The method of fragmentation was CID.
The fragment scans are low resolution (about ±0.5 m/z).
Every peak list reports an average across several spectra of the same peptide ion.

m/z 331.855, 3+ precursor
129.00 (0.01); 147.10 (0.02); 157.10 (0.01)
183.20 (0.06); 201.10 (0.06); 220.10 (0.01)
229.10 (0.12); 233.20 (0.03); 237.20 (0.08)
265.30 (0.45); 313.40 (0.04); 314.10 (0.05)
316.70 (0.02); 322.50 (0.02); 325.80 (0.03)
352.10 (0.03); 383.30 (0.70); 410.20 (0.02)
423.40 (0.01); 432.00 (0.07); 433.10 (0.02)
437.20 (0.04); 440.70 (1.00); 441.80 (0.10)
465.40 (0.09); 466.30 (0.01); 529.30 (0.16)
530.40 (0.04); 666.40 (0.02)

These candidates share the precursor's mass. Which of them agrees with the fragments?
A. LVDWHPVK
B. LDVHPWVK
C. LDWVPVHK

B
b and y ions matched in the spectrum: 4 for A, 10 for B and 4 for C.

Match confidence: 99%
Fragment ions:
y1 147.10
a2 201.10
b2 229.10
b4^2 233.20
y4^2 265.30
y6^2 383.30
y7^2 440.70
b4 465.40
b4 13C 466.30
y4 529.30
y4 13C 530.40
y5 666.40